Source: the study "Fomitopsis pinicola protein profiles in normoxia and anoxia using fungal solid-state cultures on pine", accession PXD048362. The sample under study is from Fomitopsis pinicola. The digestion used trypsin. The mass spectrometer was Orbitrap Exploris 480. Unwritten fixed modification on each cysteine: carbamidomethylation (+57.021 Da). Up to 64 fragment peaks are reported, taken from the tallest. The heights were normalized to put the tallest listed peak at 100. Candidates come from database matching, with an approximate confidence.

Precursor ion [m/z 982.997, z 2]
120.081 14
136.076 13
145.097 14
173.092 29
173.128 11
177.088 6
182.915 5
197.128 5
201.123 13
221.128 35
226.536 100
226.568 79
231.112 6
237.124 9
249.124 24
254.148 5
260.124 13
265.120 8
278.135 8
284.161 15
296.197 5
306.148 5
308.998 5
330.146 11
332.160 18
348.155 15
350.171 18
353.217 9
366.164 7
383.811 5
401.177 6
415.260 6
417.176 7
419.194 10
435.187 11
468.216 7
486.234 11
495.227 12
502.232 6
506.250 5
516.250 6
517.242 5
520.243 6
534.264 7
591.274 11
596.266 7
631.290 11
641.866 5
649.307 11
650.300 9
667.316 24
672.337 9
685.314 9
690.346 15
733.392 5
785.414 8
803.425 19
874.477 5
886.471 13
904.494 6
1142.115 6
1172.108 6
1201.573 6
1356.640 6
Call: TFTYTAPSYSVGVITVTAS
Est. probability: 90%
Also possible: n/a
Mods: none | Theoretical neutral mass: 1963.9779 Da | Explained intensity: 34% | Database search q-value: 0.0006
Annotated peaks:
| m/z | ion |
|---|---|
| 120.08 | imm(F) |
| 136.08 | imm(Y) |
| 177.09 | y2 |
| 221.13 | a2 |
| 231.11 | b2-H2O |
| 249.12 | b2 |
| 260.12 | y3-H2O |
| 278.14 | y3 |
| 330.15 | PSY-H2O internal |
| 332.16 | b3-H2O |
| 348.16 | PSY internal |
| 350.17 | b3 |
| 366.16 | TYT internal |
| 419.19 | APSY internal |
| 435.19 | PSYS internal |
| 495.23 | b4-H2O |
| 591.27 | PSYSVG internal |
| 596.27 | b5-H2O |
| 667.32 | b6-H2O |
| 685.31 | b6 |
| 1356.64 | b13-H2O |